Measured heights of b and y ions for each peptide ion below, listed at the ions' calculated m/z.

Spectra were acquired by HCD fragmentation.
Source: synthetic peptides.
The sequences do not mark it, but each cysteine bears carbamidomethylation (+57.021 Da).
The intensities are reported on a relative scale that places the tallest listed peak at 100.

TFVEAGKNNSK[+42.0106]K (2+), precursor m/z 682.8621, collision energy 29
147.11 23 y1
249.12 100 b2
317.22 14 y2
348.19 24 b3
444.75 15 y8(2+)
477.23 17 b4
509.27 28 y9(2+)
558.80 88 y10(2+)
632.34 41 y5
760.43 8 y6
817.45 56 y7
888.49 56 y8
1017.53 65 y9
1116.60 46 y10
1218.61 5 b11

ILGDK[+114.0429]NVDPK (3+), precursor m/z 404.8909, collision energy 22
147.11 5 y1
227.18 21 b2
244.17 100 y2
284.20 1 b3
359.19 7 y3
399.22 2 b4
407.72 3 y6(2+)
427.74 1 b7(2+)
458.26 4 y4
465.24 8 y7(2+)
485.25 9 b8(2+)
493.75 37 y8(2+)
550.29 34 y9(2+)
572.30 6 y5
755.40 1 b6
814.44 1 y6

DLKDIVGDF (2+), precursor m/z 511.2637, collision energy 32
166.09 100 y1
229.12 10 b2
281.11 26 y2
338.13 6 y3
357.21 11 b3
437.20 5 y4
472.24 30 b4
550.29 1 y5
585.32 36 b5
684.39 16 b6
741.41 7 b7
793.41 15 y7
856.44 18 b8

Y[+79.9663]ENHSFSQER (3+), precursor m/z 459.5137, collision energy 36
175.12 40 y1
304.16 24 y2
373.08 6 b2
432.22 32 y3
445.71 20 y7(2+)
502.73 6 y8(2+)
519.25 100 y4
567.25 2 y9(2+)
624.18 10 b4
666.32 48 y5
711.21 10 b5
753.35 73 y6
890.41 4 y7

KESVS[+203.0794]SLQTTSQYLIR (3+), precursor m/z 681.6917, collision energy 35
175.12 77 y1
258.14 49 b2
288.20 17 y2
345.18 10 b3
401.29 10 y3
444.25 37 b4
564.35 38 y4
692.41 41 y5
779.44 100 y6
880.49 70 y7
893.47 19 y14(2+)
981.54 99 y8
1109.59 72 y9
1222.68 38 y10
1309.71 72 y11

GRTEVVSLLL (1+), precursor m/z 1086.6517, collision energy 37
214.13 44 b2
245.19 21 y2
315.18 18 b3
444.22 100 b4
543.29 38 b5
642.36 23 b6
729.39 33 b7
842.47 33 b8
955.56 41 b9

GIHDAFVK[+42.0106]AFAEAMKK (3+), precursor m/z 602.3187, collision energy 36
147.11 53 y1
171.11 12 b2
212.10 6 b4(2+)
275.21 50 y2
308.17 29 b3
406.25 34 y3
423.20 24 b4
477.29 44 y4
491.26 7 b9(2+)
494.24 59 b5
606.33 34 y5
641.30 100 b6
677.37 86 y6
740.37 94 b7
824.43 82 y7
895.47 97 y8
910.48 29 b8
981.52 22 b9
1065.58 14 y9

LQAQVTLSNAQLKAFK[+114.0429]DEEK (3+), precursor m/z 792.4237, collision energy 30
147.11 6 y1
242.15 85 b2
276.16 7 y2
313.19 24 b3
405.20 9 y3
441.25 9 b4
520.22 11 y4
540.31 6 b5
554.79 4 y8(2+)
710.88 4 y11(2+)
762.36 11 y5
767.90 9 y12(2+)
811.41 34 y13(2+)
867.95 34 y14(2+)
909.43 16 y6
918.48 99 y15(2+)
968.01 60 y16(2+)
980.47 24 y7
1026.56 3 b10
1032.04 27 y17(2+)
1050.56 9 b18(2+)
1067.56 100 y18(2+)
1108.56 21 y8
1115.08 3 b19(2+)
1221.65 10 y9
1349.71 6 y10
1420.74 6 y11
1534.79 4 y12
1621.82 6 y13

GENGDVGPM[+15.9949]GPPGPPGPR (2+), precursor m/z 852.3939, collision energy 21
272.17 3 y2
329.19 2 y3
426.25 3 y4
473.16 11 b5
523.30 12 y5
538.27 8 y11(2+)
566.78 24 y12(2+)
572.23 37 b6
580.32 3 y6
616.32 28 y13(2+)
629.25 17 b7
673.83 6 y14(2+)
677.37 9 y7
702.34 16 y15(2+)
759.36 22 y16(2+)
774.43 26 y8
831.45 29 y9
873.34 10 b9
930.36 13 b10
978.48 3 y10
1027.41 2 b11
1075.54 40 y11
1132.56 100 y12
1181.49 7 b13
1231.63 15 y13
1278.54 3 b14
1346.65 3 y14

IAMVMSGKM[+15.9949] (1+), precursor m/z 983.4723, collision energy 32
166.05 20 y1
185.13 28 b2
294.15 35 y2
316.17 100 b3
351.17 35 y3
415.24 56 b4
438.20 96 y4
546.28 21 b5
569.24 58 y5
633.31 23 b6
668.31 24 y6
818.43 31 b8

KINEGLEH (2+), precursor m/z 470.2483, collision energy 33
156.08 100 y1
242.19 5 b2
285.12 25 y2
356.23 2 b3
398.20 4 y3
455.22 21 y4
485.27 2 b4
542.29 3 b5
584.27 12 y5
655.38 6 b6
698.31 56 y6
784.42 12 b7
811.39 30 y7

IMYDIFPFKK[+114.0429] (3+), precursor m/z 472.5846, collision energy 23
245.13 9 b2
261.16 4 y1
317.19 48 y4(2+)
389.25 5 y2
390.72 7 y5(2+)
447.27 2 y6(2+)
523.22 26 b4
536.32 8 y3
586.31 15 y8(2+)
633.37 100 y4
636.31 32 b5
651.83 10 y9(2+)
780.44 12 y5
783.37 5 b6
893.52 2 y6
1008.55 3 y7

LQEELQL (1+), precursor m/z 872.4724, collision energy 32
242.15 100 b2
260.16 12 y2
371.19 39 b3
373.24 4 y3
500.24 52 b4
613.32 16 b5
741.38 5 b6
759.39 7 y6